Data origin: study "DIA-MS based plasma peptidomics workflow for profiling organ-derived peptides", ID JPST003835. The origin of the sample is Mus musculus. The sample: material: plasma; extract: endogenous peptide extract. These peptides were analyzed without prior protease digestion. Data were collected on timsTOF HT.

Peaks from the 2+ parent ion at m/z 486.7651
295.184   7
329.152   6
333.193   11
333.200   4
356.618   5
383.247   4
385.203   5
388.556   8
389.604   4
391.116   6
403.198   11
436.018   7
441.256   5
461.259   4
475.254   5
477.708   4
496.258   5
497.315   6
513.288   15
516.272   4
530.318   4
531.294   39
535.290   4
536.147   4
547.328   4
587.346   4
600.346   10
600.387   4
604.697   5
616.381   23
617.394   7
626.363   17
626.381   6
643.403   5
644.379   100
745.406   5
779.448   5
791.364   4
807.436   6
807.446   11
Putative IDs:
1. KGFPTIYF (95%)
PTMs: none | Error: +4.1 ppm | Protein's organism: Mus musculus | Observed mass: 971.516 Da | Order taken from the database: K1-F3, P4-T5
Assigned peaks: {"y2 +YF": 329.152, "b3 +KGF": 333.193, "b5 +PT": 531.294, "b6 +I": 644.379, "b7 +Y": 807.436, "b5-H2O": 513.288, "b6-H2O": 626.363, "a6": 616.381, "a7": 779.448, "int GFPT": 403.198, "int PTIY": 475.254}